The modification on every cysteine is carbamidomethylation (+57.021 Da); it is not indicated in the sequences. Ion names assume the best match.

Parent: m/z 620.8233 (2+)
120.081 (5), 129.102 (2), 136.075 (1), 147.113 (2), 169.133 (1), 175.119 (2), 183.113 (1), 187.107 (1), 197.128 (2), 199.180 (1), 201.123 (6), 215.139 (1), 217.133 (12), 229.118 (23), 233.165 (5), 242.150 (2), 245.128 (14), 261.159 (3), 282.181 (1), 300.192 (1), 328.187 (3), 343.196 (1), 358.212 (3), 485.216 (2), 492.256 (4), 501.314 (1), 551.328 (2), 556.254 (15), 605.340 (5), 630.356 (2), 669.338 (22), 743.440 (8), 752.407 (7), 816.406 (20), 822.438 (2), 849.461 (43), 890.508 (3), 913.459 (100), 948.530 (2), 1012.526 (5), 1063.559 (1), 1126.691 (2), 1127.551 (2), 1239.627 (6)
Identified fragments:
F immonium	120.08
Y immonium	136.08
int VP-CO	169.13
y1+	175.12
int VP	197.13
a2+	201.12
int PF-CO	217.13
b2+	229.12
int FI-CO	233.17
int PF	245.13
int FI	261.16
a3+	300.19
b3+	328.19
int PFI	358.21
y3+	485.22
y4-CH4SO+	492.26
y4+	556.25
y5-CH4SO+	605.34
y5+	669.34
y6-CH4SO+	752.41
y6+	816.41
y7-CH4SO+	849.46
y7+	913.46
y8-CH4SO+	948.53
y8+	1012.53
y9-CH4SO+	1063.56
y9+	1127.55
What it could be:
- LDVPFIAM[+15.9949]YR	0.99
Formula: C58H89N13O15S | Calculated monoisotopic mass: 1239.6322 Da | Mass error: -0.1 ppm | Bonds covered: 8 of 9 | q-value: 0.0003

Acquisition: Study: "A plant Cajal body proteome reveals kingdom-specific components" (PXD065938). Sample species: Nicotiana benthamiana. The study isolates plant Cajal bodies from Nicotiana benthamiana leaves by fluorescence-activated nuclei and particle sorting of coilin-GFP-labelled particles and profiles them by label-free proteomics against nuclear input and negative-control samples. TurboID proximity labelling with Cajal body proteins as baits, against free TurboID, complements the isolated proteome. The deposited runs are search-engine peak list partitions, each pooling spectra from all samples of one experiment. Experimental condition: material: leaf nuclear fractions and isolated Cajal bodies; extract: fluorescence-activated sorted nuclei and particles, crosslink reversed; method: label-free, Orbitrap Exploris 480, top20 HCD; pooled peak list. Proteins were proteolysed with trypsin. The peak lists were processed by MaxQuant, which moves fragments of known charge to their 1+ m/z.